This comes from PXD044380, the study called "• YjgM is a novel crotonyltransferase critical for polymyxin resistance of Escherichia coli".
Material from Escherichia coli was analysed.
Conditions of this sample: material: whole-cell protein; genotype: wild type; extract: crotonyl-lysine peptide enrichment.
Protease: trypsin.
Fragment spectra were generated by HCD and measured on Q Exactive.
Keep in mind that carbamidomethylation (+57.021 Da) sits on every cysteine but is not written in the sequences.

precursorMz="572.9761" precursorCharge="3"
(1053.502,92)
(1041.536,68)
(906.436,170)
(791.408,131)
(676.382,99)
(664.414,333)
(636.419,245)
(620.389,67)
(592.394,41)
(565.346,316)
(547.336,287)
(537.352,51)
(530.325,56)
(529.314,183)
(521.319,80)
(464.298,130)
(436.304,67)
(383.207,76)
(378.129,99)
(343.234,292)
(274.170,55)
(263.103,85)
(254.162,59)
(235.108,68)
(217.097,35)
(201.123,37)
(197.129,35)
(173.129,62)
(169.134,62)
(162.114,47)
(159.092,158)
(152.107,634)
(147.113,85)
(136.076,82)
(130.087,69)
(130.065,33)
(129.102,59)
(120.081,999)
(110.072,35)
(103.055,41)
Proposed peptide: RPPITVFDDFWK(cr)K
Conf.: 99%
Could also be: none
PTMs: crotonylation on K12; Formula: C84H121N19O20; Monoisotopic mass: 1715.9035 Da; Precursor mass error: +1.7 ppm; Explained intensity: 78%; From protein: NH(3)-dependent NAD(+) synthetase (nadE, Q8XDZ9); Protein's organism: Escherichia coli; Order taken from the database: R1-P2, P3-I4
Peaks accounted for: 120.081: imm. F, 129.102: y1-H2O, 130.087: y1-NH3, 147.113: y1, 159.092: imm. W, 173.129: internal-TV-CO, 201.123: internal-TV, 235.108: internal-FD-CO, 254.162: b2, 263.103: internal-FD, 274.170: b5-H2O 2+, 343.234: y2, 378.129: internal-FDD, 383.207: internal-WK(cr), 436.304: a4, 464.298: b4, 529.314: y3, 537.352: a5, 547.336: b5-H2O, 565.346: b5, 636.419: a6, 664.414: b6, 676.382: y4, 791.408: y5, 906.436: y6, 1041.536: b9, 1053.502: y7